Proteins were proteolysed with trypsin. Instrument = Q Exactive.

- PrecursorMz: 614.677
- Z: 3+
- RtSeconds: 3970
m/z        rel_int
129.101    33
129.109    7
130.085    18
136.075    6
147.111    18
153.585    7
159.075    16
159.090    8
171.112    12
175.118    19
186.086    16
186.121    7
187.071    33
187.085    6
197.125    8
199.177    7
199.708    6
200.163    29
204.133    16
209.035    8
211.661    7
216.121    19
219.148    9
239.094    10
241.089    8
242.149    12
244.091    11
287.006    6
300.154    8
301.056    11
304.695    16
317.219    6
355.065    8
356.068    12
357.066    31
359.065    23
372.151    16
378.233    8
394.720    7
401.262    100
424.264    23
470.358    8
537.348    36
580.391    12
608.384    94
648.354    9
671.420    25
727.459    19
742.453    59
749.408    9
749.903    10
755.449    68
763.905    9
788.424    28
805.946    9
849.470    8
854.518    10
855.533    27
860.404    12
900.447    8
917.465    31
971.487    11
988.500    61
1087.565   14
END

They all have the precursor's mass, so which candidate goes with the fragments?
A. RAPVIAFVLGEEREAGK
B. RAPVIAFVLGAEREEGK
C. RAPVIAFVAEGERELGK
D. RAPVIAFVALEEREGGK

C (RAPVIAFVAEGERELGK). Ion matches (b and y): 11 for A, 11 for B, 15 for C and 12 for D.

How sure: confident
What each peak is: 129.101 y1-H2O | 130.085 y1-NH3 | 147.111 y1 | 186.121 y2-H2O | 204.133 y2 | 300.154 internal-VAE | 304.695 b6^2 | 317.219 y3 | 378.233 b7^2 | 394.720 y7^2 | 424.264 b4 | 537.348 b5 | 580.391 a6 | 608.384 b6 | 727.459 a7 | 755.449 b7 | 788.424 y7 | 854.518 b8 | 900.447 y8-NH3 | 917.465 y8 | 988.500 y9 | 1087.565 y10